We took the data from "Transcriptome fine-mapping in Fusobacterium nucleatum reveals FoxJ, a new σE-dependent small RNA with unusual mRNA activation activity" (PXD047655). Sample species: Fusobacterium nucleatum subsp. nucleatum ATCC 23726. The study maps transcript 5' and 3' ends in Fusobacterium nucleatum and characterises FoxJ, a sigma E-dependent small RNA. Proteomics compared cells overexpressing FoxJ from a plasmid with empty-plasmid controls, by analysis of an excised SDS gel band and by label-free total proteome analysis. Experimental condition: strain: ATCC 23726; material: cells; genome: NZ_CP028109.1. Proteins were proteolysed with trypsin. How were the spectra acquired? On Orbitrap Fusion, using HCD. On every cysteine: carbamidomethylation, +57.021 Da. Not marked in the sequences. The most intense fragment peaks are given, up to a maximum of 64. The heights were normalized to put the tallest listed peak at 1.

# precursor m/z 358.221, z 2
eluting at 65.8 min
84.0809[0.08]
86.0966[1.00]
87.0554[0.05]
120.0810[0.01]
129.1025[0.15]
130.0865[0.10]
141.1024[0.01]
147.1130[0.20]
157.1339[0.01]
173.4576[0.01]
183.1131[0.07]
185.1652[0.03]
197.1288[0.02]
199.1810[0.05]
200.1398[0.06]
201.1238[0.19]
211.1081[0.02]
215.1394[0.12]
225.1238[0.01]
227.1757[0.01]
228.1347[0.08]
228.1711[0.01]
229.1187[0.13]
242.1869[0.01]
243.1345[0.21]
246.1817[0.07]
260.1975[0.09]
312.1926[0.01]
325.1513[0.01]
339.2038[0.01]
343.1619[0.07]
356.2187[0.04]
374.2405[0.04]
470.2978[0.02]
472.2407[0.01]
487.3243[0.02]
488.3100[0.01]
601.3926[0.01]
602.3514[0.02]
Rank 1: IDVGALK
Confidence in the match: confident, 98%
Competing matches: -
Molecular formula: C32H58N8O10
Calculated monoisotopic mass: 714.4276 Da
Explained intensity: 70%
Bonds covered: 4 of 6
From protein: UbiD family decarboxylase (PSR69_01125, A0AAX3MAZ2)
Order not fixed by the main ion series: V3-A5
Assignments: immonium L/I = 86.0966; y1+ = 147.1130; a2+ = 201.1238; y1-H2O+ = 129.1025; b2+ = 229.1187; y1-NH3+ = 130.0865; y2+ = 260.1975; int VGA = 228.1347; immonium K-NH3 = 84.0809; int DVGA = 343.1619; y5+ = 487.3243; y6+ = 602.3514; b2-H2O+ = 211.1081; y5-NH3+ = 470.2978; y2-H2O+ = 242.1869